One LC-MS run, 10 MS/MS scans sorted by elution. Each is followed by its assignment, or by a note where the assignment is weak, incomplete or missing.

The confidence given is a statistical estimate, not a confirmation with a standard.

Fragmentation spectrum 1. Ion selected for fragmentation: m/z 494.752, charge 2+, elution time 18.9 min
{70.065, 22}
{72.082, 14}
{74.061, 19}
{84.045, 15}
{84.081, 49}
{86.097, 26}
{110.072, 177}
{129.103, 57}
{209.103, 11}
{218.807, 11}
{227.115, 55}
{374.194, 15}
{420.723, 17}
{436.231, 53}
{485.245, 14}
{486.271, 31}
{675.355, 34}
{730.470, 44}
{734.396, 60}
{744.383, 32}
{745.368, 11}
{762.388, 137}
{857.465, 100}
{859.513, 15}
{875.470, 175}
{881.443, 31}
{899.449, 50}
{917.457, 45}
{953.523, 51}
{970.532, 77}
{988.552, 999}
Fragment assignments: immonium V 72.082, immonium Q-NH3 84.045, immonium H 110.072, y(2)-H2O 209.103, y(2) 227.115, b(6) 675.355, a(7) 734.396, b(7)-H2O 744.383, b(7)-NH3 745.368, b(7) 762.388, b(8)-H2O 881.443, b(8) 899.449
Best match: RVFSQGSHA
Estimated probability: 85%
Lower-ranked matches: none

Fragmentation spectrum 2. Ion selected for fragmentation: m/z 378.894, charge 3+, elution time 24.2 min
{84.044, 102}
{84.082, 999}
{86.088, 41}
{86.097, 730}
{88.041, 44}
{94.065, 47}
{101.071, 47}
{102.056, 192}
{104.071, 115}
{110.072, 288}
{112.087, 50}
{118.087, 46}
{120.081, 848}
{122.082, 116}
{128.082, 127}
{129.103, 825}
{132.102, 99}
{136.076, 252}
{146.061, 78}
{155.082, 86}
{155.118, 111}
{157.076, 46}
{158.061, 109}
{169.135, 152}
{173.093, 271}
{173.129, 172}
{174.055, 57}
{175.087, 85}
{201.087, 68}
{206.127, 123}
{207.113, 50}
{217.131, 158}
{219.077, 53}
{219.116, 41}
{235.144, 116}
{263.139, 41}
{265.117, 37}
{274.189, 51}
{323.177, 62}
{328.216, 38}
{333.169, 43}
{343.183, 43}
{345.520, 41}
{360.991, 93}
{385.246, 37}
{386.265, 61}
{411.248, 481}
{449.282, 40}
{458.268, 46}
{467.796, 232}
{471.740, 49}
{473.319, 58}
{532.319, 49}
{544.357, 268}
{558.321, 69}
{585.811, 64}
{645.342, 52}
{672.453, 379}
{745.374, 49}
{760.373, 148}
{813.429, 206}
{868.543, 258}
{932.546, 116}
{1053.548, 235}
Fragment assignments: immonium E-H2O 84.044, immonium K-NH3 84.082, immonium L/I 86.097, immonium E 102.056, immonium R-NH3 112.087, y(1) 132.102, immonium Y 136.076, a(2) 173.093, b(2) 201.087, y(6)-NH3^2 328.216, y(7)^2 386.265, y(8)^2 467.796, y(4) 473.319, y(9)^2 532.319, y(5) 544.357, y(6) 672.453
Best match: AEYVKAGKRI
Estimated probability: 99%
Lower-ranked matches: none

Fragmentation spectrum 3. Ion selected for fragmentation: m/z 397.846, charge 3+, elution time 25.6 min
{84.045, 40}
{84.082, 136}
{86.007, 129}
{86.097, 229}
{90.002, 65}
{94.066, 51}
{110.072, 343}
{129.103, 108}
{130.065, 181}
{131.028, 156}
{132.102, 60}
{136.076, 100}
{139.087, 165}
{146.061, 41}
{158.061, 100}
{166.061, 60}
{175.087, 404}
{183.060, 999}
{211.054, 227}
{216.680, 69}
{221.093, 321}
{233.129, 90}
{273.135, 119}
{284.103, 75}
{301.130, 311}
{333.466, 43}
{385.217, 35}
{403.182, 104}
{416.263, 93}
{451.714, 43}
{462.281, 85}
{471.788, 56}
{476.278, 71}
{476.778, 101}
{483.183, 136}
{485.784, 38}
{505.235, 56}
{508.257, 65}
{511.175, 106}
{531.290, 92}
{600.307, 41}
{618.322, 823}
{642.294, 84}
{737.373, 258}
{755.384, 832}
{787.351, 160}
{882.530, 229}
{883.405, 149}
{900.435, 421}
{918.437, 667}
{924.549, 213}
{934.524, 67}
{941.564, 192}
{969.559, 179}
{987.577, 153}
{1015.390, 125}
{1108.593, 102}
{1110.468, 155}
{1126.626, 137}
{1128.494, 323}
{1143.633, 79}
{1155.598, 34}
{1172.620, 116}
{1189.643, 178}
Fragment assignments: nothing assigned
Best match: not identified

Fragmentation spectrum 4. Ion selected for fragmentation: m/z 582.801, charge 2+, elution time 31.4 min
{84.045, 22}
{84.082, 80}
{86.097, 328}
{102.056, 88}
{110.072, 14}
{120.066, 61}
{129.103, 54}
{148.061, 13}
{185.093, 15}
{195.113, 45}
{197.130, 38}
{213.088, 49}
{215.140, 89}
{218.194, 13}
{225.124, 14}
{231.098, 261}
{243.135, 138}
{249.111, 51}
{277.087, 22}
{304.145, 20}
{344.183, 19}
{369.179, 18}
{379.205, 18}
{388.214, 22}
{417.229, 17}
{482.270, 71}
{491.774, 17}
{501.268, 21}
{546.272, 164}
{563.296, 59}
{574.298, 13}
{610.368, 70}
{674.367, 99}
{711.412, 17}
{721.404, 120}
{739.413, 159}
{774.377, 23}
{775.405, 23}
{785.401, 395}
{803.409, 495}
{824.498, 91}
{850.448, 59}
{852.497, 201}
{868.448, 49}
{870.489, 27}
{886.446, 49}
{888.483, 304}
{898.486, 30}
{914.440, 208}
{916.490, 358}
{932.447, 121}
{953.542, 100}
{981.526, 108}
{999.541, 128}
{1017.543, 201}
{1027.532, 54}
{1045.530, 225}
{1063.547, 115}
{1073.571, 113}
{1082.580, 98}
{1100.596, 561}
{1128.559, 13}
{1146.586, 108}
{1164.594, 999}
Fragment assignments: immonium E-H2O 84.045, immonium K-NH3 84.082, immonium L/I 86.097, y(1)-H2O 102.056, y(1) 120.066, y(2)-H2O 231.098, y(2) 249.111, b(2) 304.145, y(3)-H2O 344.183, b(3) 417.229, b(4)-CH4SO 482.270, b(4) 546.272, b(5)-CH4SO 610.368, b(5) 674.367, b(6)-CH4SO 739.413, b(6)-H2O 785.401, b(6) 803.409, b(7)-CH4SO 852.497, b(7)-H2O 898.486, b(7) 916.490, y(8)-H2O 999.541, a(8) 1017.543, b(8)-H2O 1027.532, b(8) 1045.530, precursor 1164.594
Best match: M(+15.99)RLEKEIET
Estimated probability: 99%
Lower-ranked matches: none

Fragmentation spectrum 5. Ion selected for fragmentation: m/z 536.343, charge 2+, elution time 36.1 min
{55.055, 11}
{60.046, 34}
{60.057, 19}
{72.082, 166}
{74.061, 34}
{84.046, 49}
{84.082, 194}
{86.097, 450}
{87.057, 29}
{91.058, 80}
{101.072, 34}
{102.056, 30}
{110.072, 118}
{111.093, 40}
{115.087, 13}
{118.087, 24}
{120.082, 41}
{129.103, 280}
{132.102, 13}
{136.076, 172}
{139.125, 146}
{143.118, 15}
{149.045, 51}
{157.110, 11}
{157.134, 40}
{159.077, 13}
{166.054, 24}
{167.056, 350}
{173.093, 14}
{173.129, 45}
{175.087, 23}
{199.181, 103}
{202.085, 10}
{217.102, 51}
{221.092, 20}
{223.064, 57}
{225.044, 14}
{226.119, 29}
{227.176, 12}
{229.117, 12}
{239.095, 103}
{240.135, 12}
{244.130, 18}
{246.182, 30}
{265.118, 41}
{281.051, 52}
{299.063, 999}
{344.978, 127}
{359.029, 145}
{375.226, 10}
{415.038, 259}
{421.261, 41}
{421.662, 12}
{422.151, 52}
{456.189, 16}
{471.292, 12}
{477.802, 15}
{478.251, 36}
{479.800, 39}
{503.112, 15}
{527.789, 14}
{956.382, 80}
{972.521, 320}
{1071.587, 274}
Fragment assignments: nothing assigned
Best match: unassigned

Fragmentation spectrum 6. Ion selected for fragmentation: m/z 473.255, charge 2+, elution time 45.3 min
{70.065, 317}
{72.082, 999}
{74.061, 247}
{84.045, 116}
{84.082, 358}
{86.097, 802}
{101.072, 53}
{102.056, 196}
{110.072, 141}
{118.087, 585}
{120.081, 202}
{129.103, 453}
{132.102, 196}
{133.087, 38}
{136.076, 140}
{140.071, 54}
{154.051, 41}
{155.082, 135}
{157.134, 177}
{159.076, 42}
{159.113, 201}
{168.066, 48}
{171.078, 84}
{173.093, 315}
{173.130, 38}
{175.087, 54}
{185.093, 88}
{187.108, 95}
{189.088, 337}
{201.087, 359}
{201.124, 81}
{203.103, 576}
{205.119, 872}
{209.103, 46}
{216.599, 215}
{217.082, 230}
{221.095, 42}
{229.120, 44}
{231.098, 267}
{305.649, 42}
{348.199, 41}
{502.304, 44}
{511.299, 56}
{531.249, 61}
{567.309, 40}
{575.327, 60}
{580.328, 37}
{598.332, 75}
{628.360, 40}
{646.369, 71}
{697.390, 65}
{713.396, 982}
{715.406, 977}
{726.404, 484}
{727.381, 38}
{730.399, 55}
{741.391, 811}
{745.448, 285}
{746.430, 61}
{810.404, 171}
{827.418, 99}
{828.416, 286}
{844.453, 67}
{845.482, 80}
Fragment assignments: immonium P 70.065, immonium V 72.082, a(1) 74.061, immonium E-H2O 84.045, immonium L/I 86.097, immonium E 102.056, y(1) 118.087, internal GP 155.082, internal LS-CO 173.130, y(2)-H2O 187.108, internal ES-CO 189.088, internal LS 201.124, a(2) 203.103, y(2) 205.119, internal ES 217.082, b(2) 231.098, b(6)-H2O^2 305.649, b(5) 531.249, y(7)-H2O 697.390, a(7) 713.396, y(7) 715.406, b(7) 741.391, b(8)-H2O 810.404, y(8)-NH3 827.418, b(8) 828.416, y(8) 844.453
Best match: TESRGPLSV
Estimated probability: 85%
Lower-ranked matches: none

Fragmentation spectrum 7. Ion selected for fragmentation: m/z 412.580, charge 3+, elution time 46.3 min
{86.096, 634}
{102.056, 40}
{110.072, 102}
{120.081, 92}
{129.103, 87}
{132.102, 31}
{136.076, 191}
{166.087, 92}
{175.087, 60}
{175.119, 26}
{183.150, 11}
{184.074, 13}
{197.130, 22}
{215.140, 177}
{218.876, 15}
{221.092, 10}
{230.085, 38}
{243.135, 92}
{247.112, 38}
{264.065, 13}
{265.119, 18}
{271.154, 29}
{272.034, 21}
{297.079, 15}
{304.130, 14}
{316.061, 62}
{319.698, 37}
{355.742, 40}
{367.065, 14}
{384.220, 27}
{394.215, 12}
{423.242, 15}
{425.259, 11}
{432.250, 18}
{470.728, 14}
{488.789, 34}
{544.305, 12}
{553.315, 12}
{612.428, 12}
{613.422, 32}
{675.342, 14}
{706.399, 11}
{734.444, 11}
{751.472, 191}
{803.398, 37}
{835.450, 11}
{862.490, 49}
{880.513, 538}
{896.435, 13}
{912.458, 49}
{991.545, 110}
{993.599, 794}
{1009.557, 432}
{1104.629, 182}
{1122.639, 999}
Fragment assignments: immonium L/I 86.096, immonium E 102.056, immonium H 110.072, y(1) 132.102, a(2) 215.140, b(2) 243.135, y(3) 425.259, y(7)-NH3^2 432.250, y(8)-NH3^2 488.789, b(9)-NH3^2 544.305, y(9)-NH3^2 553.315, y(6)-NH3 734.444, y(6) 751.472, y(7) 880.513, y(8) 993.599, b(9) 1104.629, y(9) 1122.639
Best match: IEIEGRLHRI
Estimated probability: 95%
Lower-ranked matches: none

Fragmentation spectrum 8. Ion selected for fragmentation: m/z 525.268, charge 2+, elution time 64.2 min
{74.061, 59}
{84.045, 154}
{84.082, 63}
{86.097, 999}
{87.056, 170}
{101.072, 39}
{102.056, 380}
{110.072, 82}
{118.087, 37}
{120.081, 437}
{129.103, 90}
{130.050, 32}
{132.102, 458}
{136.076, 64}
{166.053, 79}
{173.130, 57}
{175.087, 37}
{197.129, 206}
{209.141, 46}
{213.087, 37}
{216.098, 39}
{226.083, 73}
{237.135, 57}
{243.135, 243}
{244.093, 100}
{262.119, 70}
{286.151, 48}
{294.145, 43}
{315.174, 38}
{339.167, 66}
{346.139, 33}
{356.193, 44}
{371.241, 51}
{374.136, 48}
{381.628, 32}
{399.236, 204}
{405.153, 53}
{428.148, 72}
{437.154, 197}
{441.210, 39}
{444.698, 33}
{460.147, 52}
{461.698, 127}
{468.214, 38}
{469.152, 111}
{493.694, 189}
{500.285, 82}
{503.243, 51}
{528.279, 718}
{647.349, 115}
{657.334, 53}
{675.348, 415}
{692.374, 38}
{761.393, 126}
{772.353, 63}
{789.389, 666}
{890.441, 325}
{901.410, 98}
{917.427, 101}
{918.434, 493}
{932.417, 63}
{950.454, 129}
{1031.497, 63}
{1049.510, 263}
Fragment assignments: immonium E-H2O 84.045, immonium L/I 86.097, immonium N 87.056, immonium E 102.056, immonium F 120.081, y(1) 132.102, internal NE-CO 216.098, internal NE-H2O 226.083, y(2)-H2O 243.135, internal NE 244.093, internal FN 262.119, b(2) 286.151, a(3) 371.241, b(3) 399.236, a(4) 500.285, b(4) 528.279, a(5) 647.349, b(5)-H2O 657.334, b(5) 675.348, a(6) 761.393, b(6) 789.389, a(7) 890.441, b(7)-NH3 901.410, b(7) 918.434
Best match: RELEFNEI
Estimated probability: 90%
Lower-ranked matches: none

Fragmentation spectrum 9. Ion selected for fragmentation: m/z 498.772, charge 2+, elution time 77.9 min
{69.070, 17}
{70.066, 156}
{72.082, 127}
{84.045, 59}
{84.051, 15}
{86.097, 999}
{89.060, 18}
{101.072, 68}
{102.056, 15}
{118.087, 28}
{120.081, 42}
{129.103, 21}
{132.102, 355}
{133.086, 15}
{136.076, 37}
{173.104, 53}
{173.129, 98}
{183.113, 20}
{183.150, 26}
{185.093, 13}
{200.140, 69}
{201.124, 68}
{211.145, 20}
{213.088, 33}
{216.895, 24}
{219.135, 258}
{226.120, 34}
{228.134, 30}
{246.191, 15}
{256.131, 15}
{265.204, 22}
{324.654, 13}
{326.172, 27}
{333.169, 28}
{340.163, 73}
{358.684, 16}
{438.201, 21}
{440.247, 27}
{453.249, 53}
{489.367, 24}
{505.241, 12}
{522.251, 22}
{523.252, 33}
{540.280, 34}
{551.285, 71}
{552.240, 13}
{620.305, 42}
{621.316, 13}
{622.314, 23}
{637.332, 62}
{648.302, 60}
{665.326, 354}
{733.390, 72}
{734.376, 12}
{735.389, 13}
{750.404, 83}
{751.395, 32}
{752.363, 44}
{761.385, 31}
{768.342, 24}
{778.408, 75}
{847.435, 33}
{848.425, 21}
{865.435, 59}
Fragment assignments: immonium P 70.066, immonium Q-NH3 84.045, immonium L/I 86.097, immonium Q 101.072, y(1) 132.102, a(2) 183.150, internal PD-CO 185.093, internal NI-CO 200.140, y(2)-H2O 201.124, b(2) 211.145, internal PD 213.088, y(2) 219.135, internal PQ 226.120, internal NI 228.134, b(3) 326.172, internal PQN 340.163, internal PDPQ 438.201, internal PQNI 453.249, internal PQNIS 540.280, b(5) 551.285, internal PDPQN 552.240, a(6) 637.332, b(6)-NH3 648.302, b(6) 665.326, b(7)-NH3 761.385, b(7) 778.408, b(8)-H2O 847.435, b(8)-NH3 848.425
Best match: LPDPQNISL
Estimated probability: 95%
Lower-ranked matches: none

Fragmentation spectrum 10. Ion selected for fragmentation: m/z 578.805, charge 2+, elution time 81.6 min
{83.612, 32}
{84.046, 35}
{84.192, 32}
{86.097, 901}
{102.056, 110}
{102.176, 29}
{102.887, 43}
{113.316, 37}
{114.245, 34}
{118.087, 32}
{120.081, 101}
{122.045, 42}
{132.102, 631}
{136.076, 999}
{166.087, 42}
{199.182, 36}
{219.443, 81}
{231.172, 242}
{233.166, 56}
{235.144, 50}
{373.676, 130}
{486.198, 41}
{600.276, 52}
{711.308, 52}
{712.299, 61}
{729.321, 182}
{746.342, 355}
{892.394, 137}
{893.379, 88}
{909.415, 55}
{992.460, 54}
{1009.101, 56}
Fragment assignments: nothing assigned
Best match: no peptide assigned

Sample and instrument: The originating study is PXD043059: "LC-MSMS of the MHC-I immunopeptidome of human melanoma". Sample organism: Homo sapiens. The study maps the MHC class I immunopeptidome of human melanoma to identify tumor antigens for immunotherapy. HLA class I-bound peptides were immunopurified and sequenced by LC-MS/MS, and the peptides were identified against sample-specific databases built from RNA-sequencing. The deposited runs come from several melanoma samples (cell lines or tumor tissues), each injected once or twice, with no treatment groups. Digestion: none; peptides measured without protease treatment. Note that the instrument was orbitrap.